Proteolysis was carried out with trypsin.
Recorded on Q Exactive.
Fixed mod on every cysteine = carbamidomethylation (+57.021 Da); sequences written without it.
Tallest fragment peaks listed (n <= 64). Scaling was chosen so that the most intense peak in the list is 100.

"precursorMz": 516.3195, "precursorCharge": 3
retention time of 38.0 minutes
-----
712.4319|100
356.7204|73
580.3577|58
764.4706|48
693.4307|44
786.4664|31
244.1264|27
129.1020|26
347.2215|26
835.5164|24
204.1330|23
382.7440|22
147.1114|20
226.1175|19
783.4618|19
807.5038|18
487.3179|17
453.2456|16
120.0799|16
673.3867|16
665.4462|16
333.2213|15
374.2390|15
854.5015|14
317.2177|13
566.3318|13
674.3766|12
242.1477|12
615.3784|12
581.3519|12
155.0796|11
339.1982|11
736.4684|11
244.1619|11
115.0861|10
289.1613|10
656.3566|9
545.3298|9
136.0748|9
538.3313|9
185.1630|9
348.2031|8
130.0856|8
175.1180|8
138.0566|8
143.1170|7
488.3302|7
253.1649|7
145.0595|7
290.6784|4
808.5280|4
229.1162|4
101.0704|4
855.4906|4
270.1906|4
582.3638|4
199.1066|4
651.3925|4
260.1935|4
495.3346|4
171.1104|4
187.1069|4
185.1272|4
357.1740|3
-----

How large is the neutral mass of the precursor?
From (m/z − 1.00728) × 3 we get 1545.937 Da.

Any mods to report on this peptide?
Nope.

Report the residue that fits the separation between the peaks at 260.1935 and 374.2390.
The spacing of 114.0455 matches asparagine (N), whose residue mass is 114.0429.

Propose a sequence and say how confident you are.
LRPGVGLAAPQINIK
Confidence in the match: very high, 99%

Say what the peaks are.
m/z 101.07: imm Q
m/z 129.10: y1-H2O
m/z 130.09: y1-NH3
m/z 143.12: internal GL-CO
m/z 147.11: y1
m/z 155.08: internal PG
m/z 171.11: internal GL
m/z 175.12: b3-H2O++
m/z 185.13: internal LA
m/z 226.12: internal PQ
m/z 242.15: internal QI
m/z 244.16: y4++
m/z 253.16: b2-NH3
m/z 260.19: y2
m/z 270.19: b2
m/z 290.68: b6++
m/z 339.20: internal PQI
m/z 347.22: b7++
m/z 348.20: y6-NH3++
m/z 356.72: y6++
m/z 374.24: y3
m/z 382.74: b8++
m/z 453.25: internal PQIN
m/z 487.32: y4
m/z 580.36: b6
m/z 615.38: y5
m/z 693.43: b7
m/z 712.43: y6
m/z 764.47: b8
m/z 783.46: y7
m/z 835.52: b9
m/z 854.50: y8

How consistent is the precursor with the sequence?
The expected m/z is 516.3191, making the error +0.8 ppm.

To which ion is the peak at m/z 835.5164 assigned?
The ion b9 accounts for m/z 835.5164: the first 9 residues (LRPGVGLAA), charge 1+.

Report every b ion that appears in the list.
b2, b6, b7, b8 and b9.